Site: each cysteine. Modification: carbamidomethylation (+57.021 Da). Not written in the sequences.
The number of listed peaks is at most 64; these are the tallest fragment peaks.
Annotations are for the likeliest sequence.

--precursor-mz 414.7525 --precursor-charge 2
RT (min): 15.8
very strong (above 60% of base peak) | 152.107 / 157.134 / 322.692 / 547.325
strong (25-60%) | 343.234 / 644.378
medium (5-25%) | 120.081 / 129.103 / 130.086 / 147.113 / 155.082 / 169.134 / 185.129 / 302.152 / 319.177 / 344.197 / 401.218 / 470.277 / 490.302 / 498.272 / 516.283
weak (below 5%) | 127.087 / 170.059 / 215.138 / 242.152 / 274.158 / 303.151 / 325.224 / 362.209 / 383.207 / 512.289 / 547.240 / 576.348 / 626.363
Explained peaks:
- 147.113: y1
- 343.234: y2
- 490.302: y3
- 547.325: y4
- 644.378: y5
- 322.692: y5^2
- 185.129: b2
- 129.103: y1-H2O
- 130.086: y1-NH3
- 325.224: y2-H2O
- 157.134: a2
- 127.087: int. PG-CO
- 155.082: int. PG
- 302.152: int. PGF
- 344.197: int. FK(cr)
- 401.218: int. GFK(cr)
- 498.272: int. PGFK(cr)
- 120.081: F immonium
Proposed peptide: ALPGFK(cr)K - 99%
PTMs: crotonylation on K6; Chemical formula: C41H65N9O9; Monoisotopic mass: 827.4905 Da; Backbone bonds with an ion: 5 of 6; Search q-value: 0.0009; Taxon: Escherichia coli; Measured neutral mass: 827.490 Da

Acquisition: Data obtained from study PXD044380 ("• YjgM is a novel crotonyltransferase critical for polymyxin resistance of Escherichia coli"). The sample was taken from Escherichia coli. Protein cleavage by trypsin. Instrument: Q Exactive (fragmentation by HCD).